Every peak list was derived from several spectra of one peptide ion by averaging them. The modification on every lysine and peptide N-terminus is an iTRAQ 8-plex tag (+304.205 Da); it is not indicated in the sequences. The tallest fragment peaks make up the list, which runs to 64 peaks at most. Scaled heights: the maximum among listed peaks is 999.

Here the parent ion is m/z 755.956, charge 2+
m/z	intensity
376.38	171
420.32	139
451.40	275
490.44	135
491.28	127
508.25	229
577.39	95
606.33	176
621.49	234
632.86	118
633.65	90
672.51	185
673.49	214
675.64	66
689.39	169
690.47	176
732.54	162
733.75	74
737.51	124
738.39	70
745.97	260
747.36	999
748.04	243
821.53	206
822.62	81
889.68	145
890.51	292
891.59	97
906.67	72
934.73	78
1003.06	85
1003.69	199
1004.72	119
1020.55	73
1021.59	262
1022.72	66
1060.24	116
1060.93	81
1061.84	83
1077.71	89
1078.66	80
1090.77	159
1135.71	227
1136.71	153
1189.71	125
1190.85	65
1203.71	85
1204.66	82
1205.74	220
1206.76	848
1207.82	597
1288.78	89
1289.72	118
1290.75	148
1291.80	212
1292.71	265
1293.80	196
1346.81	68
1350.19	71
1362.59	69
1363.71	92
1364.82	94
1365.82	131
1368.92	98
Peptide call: ANSLAQ[Deamidated]LGK
Confidence: very high, 99%
Alternative assignments: none found
Modifications: deamidation on Q6; Molecular formula: C52[13C]14H115N17[15N]2O20; Matched intensity: 40%
Peak annotations:
b1: 376.38
y1: 451.40
b2 or y2-H2O: 490.44
y2: 508.25
b3: 577.39
y3: 621.49
b4-H2O: 672.51
b4-NH3: 673.49
b4: 690.47
parent-H2O^2: 747.36
y5: 821.53
y5 13C: 822.62
b6: 890.51
b6 13C: 891.59
y6: 934.73
b7 or y7-H2O: 1003.69
y7: 1021.59
y7 13C: 1022.72
y8: 1135.71
y8 13C: 1136.71

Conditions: Sampled organism(s): Arabidopsis thaliana. Fragmentation mode: CID. Fragment tolerance: 0.5 m/z.